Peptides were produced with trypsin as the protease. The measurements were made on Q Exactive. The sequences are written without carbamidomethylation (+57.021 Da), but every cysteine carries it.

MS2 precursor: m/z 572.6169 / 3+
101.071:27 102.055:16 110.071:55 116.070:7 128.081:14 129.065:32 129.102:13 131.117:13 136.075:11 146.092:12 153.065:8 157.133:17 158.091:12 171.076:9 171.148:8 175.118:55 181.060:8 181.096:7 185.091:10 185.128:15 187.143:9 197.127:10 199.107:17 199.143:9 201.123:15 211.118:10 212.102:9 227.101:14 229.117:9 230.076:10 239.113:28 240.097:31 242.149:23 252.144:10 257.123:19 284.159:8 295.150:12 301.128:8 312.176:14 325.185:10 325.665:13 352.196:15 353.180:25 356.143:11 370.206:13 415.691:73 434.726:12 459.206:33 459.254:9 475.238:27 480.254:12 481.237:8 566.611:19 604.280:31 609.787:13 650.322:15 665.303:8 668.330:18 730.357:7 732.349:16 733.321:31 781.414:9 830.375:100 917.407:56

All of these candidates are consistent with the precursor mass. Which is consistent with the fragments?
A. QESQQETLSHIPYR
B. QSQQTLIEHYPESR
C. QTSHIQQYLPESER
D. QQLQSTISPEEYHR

Answer: D (QQLQSTISPEEYHR). b and y ions matched: 1 for A, 3 for B, 1 for C and 13 for D.

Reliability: firm, 99%
Assigned peaks: {"a(1)": 101.071, "imm E": 102.055, "imm H": 110.071, "imm Y": 136.075, "y(1)-17": 158.091, "y(1)": 175.118, "internal-SP": 185.091, "internal-PE-28": 199.107, "internal-IS": 201.123, "internal-PE": 227.101, "b(2)-18": 239.113, "b(2)-17": 240.097, "internal-QL": 242.149, "b(2)": 257.123, "y(2)-17": 295.150, "internal-YH": 301.128, "y(2)": 312.176, "b(3)-18": 352.196, "b(3)-17": 353.180, "internal-PEE": 356.143, "b(3)": 370.206, "y(6)^2": 415.691, "y(7)^2": 459.206, "y(3)": 475.238, "b(4)-18": 480.254, "b(4)-17": 481.237, "p-18^3": 566.611, "y(4)": 604.280, "y(10)^2": 609.787, "y(11)-17^2": 665.303, "b(6)-18": 668.330, "y(12)^2": 730.357, "y(5)": 733.321, "b(7)-18": 781.414, "y(6)": 830.375, "y(7)": 917.407}